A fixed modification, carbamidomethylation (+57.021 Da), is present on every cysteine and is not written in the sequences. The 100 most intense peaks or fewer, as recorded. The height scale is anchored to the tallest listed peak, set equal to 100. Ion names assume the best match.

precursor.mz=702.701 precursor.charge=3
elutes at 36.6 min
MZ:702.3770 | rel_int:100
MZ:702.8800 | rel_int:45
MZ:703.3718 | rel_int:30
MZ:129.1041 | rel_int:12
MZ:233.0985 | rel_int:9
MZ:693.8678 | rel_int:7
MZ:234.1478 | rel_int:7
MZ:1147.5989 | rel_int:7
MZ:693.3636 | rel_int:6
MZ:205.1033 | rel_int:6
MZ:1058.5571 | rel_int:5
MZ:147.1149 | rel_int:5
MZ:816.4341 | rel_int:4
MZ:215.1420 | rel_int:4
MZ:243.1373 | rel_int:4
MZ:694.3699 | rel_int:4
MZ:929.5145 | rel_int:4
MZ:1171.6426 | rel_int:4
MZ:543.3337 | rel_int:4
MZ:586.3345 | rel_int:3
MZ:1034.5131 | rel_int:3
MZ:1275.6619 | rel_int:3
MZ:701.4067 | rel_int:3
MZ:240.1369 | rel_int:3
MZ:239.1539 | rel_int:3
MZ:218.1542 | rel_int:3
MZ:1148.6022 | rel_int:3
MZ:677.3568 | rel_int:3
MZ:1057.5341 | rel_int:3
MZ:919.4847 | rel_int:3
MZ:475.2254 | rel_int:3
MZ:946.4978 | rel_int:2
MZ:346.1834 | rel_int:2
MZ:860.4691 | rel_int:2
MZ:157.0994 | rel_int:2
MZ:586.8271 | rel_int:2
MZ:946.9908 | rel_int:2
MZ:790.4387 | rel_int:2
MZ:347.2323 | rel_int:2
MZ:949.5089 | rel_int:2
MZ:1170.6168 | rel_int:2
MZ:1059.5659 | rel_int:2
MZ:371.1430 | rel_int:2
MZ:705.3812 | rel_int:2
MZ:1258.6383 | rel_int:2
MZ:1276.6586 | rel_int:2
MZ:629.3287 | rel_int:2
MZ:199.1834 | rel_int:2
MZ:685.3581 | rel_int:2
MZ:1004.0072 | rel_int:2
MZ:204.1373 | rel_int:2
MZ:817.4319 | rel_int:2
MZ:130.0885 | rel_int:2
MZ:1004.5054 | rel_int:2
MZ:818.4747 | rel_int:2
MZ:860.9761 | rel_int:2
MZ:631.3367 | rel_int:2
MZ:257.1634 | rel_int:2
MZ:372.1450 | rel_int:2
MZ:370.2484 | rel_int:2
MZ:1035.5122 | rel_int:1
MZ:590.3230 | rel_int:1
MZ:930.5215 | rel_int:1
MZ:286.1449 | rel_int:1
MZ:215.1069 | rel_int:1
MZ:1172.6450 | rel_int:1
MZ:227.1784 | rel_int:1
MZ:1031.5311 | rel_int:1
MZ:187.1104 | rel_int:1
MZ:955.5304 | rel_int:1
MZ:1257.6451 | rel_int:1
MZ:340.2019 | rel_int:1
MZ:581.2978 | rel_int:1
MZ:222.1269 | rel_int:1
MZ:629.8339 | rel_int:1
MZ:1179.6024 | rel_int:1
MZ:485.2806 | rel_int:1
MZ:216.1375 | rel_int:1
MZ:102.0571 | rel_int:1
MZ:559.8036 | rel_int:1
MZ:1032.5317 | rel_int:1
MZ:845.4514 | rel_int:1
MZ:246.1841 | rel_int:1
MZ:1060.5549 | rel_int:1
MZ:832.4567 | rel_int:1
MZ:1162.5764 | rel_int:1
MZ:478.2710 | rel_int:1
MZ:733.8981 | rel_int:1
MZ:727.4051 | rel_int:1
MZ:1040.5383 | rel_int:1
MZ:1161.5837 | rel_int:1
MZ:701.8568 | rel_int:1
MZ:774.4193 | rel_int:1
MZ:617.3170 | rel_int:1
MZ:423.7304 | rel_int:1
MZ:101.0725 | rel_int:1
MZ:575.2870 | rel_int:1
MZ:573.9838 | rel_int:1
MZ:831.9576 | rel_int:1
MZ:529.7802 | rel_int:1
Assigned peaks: {"147.1149": "y1 +K", "246.1841": "y2 +V", "423.7304": "y8^2+", "1060.5549": "y10 +VD", "705.3812": "y13^2+ +HIV", "733.8981": "y14^2+ +G", "831.9576": "y16^2+ +PV", "860.4691": "y17^2+ +G", "946.4978": "y19^2+ +GD", "631.3367": "y19^3+", "1004.0072": "y20^2+ +D", "215.1069": "b2 +VD", "129.1041": "y1-H2O", "130.0885": "y1-NH3", "774.4193": "y15-H2O^2+", "187.1104": "a2", "102.0571": "imm(E)", "832.4567": "y16^2+ iso1", "860.9761": "y17^2+ iso1", "1004.5054": "y20^2+ iso1"}
Assignment: VDGDGPVGHIVVDSNGRGEVK (0.90)
Mods: none; Chemical formula: C88H144N28O32; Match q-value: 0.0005; Protein: 33 kDa chaperonin (hslO, A0A5F0MN35); Order not shown by the fragments: G3-D4, P6-V7, H9-V11, V12-D13, S14-E19
Probable second peptide in the scan: KQLDELSNEISK [z=2] - y2 234.1478, b2 257.1634, y3 347.2323, b3 370.2484, b4 485.2806, y5 590.3230, y6 677.3568, b6 727.4051, y7 790.4387, y8 919.4847, y9 1034.5131, b9 1057.5341, y10 1147.5989, b10 1170.6168, b11 1257.6451, y11 1275.6619

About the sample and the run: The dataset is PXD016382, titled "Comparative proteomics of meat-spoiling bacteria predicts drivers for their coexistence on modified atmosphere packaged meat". Sample conditions: material: bacterial cells; medium: meat simulation medium; time: exponential growth phase. The sample was digested using trypsin. Instrument and fragmentation method: Q Exactive HF-X, HCD.